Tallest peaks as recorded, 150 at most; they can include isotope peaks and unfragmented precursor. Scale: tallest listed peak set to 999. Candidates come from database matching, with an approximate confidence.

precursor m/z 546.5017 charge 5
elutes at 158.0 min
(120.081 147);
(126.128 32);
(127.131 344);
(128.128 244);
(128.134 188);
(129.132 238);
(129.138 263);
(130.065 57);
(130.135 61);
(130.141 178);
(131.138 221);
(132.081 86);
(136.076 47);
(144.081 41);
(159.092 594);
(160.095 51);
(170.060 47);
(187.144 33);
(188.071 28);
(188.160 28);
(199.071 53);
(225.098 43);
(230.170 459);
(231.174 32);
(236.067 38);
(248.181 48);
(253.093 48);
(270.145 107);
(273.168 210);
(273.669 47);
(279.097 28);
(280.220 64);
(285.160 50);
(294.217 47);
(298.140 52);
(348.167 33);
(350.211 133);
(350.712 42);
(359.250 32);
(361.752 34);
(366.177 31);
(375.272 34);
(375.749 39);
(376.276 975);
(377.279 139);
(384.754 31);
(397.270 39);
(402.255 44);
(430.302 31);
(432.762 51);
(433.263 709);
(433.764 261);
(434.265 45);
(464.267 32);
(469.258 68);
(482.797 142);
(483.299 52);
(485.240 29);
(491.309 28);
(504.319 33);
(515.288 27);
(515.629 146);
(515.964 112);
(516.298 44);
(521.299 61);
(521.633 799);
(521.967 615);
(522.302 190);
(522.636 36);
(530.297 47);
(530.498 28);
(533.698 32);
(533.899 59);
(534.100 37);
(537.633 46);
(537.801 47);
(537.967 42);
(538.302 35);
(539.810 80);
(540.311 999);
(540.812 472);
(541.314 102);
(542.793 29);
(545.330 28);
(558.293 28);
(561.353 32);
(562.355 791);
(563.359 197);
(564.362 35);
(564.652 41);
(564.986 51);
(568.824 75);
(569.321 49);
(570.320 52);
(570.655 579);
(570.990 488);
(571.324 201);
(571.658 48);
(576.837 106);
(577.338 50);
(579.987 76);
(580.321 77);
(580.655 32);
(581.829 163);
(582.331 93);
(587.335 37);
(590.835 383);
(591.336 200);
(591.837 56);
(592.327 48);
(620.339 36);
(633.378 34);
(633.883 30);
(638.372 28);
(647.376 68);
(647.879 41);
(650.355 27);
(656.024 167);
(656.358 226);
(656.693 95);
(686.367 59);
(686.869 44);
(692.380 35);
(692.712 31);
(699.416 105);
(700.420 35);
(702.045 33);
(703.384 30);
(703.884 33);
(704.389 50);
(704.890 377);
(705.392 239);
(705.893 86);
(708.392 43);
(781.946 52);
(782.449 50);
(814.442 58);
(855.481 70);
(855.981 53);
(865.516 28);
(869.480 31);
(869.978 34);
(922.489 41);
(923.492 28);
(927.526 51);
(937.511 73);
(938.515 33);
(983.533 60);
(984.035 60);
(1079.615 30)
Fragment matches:
y(1) +K[+229.1629]: 376.276
y(2) +W: 562.355
y(3) +H: 699.416
y(3)++: 350.211
y(4) +D: 814.442
y(5) +L: 927.526
y(5)++: 464.267
y(6)++ +F: 537.801
y(7)++ +V: 587.335
b(1)++ +[+229.1629]-K[+229.1629]: 294.217
b(2)++ +Y: 375.749
b(3) +D: 865.516
b(3)++: 433.263
b(4)++ +V: 482.797
b(5) +D: 1079.615
b(5)++: 540.311
b(6)++ +T: 590.835
b(7)++ +L: 647.376
b(8)++ +D: 704.890
y(1)-NH3: 359.250
y(2)-NH3++: 273.168
b(6)-H2O++: 581.829
b(7)-H2O++: 638.372
p-CH4SO^5: 533.698
DH-CO internal: 225.098
DH internal: 253.093
YD internal: 279.097
LDH internal: 366.177
imm(F): 120.081
imm(Y): 136.076
imm(W): 159.092
tag ion: 230.170
reporter ion: 126.128
reporter ion: 127.131
reporter ion: 128.128
reporter ion: 128.134
reporter ion: 129.132
reporter ion: 129.138
reporter ion: 130.135
reporter ion: 130.141
reporter ion: 131.138
imm(W) isotope: 160.095
tag ion isotope: 231.174
y(2)-NH3++ isotope: 273.669
y(3)++ isotope: 350.712
y(1) isotope: 377.279
b(3)++ isotope: 433.764
b(3)++ 2nd isotope: 434.265
b(4)++ isotope: 483.299
p-CH4SO^5 isotope: 533.899
p-CH4SO^5 2nd isotope: 534.100
y(6)++ isotope: 538.302
b(5)++ isotope: 540.812
b(5)++ 2nd isotope: 541.314
y(2) isotope: 563.359
y(2) 2nd isotope: 564.362
b(6)-H2O++ isotope: 582.331
b(6)++ isotope: 591.336
b(6)++ 2nd isotope: 591.837
b(7)++ isotope: 647.879
y(3) isotope: 700.420
b(8)++ isotope: 705.392
b(8)++ 2nd isotope: 705.893
Proposed peptide: [+229.1629]-K[+229.1629]YDVDTLDM[+15.9949]VFLDHWK[+229.1629] [highly likely]
Mods: a TMT 6/10/11-plex tag on the N-terminus, a TMT 6/10/11-plex tag on K1, oxidation on M9 and a TMT 6/10/11-plex tag on K16
Chemical formula: C118[13C]12H197N24[15N]3O34S
Precursor error: +6.2 ppm
Matched intensity: 61%
Backbone bonds with an ion: 15 of 15
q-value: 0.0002
From protein: Catechol O-methyltransferase (COMT, P21964)
Location: 179-194
Taxon: Homo sapiens
Neutral mass: 2727.472 Da
Order not shown by the fragments: none

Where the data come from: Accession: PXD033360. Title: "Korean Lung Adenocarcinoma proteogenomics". Material from Homo sapiens was analysed. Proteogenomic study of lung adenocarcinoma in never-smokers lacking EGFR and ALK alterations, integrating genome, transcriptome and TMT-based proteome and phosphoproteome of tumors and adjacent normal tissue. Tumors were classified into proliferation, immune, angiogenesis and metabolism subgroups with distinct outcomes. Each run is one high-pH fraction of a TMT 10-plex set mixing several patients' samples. Digestion: trypsin. These are HCD spectra acquired on Q Exactive.